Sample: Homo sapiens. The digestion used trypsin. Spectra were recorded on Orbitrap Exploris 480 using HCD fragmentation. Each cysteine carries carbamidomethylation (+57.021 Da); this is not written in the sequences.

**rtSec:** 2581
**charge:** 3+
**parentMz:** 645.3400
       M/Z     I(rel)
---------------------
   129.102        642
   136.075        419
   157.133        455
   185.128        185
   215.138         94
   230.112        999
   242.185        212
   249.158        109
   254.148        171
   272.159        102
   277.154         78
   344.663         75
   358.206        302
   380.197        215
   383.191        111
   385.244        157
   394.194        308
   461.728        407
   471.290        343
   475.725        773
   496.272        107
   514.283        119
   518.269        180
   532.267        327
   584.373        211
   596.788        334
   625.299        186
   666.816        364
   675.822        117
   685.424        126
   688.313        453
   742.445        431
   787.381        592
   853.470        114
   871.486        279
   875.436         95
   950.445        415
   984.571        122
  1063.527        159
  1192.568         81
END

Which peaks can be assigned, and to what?
230.11 is y2 +PN, 358.21 is y3 +K, 471.29 is y4 +L, 584.37 is y5 +L, 685.42 is y6 +T, 742.45 is y7 +G, 871.49 is y8 +E, 984.57 is y9 +L, 185.13 is b2 +AL, 688.31 is b6, 344.66 is b6²⁺, 787.38 is b7 +V, 394.19 is b7²⁺, 950.45 is b8 +Y, 475.73 is b8²⁺, 1063.53 is b9 +L, 532.27 is b9²⁺, 1192.57 is b10 +E, 596.79 is b10²⁺, 625.30 is b11²⁺ +G, 675.82 is b12²⁺ +T, 853.47 is y8-H2O, 666.82 is b12-H2O²⁺, 157.13 is a2, 215.14 is int TL, 242.19 is int LK, 249.16 is int YL-CO, 254.15 is int GTL-H2O, 272.16 is int GTL, 277.15 is int YL, 385.24 is int GTLL, 136.08 is Imm-Y

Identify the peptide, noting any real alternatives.
ALNDHHVYLEGTLLKPN 99%

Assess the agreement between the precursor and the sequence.
Theory gives m/z 645.3425; the error is then -3.9 ppm.

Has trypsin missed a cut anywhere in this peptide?
There are none.

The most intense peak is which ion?
m/z 230.112 = y2; the last 2 residues (PN), charge 1+.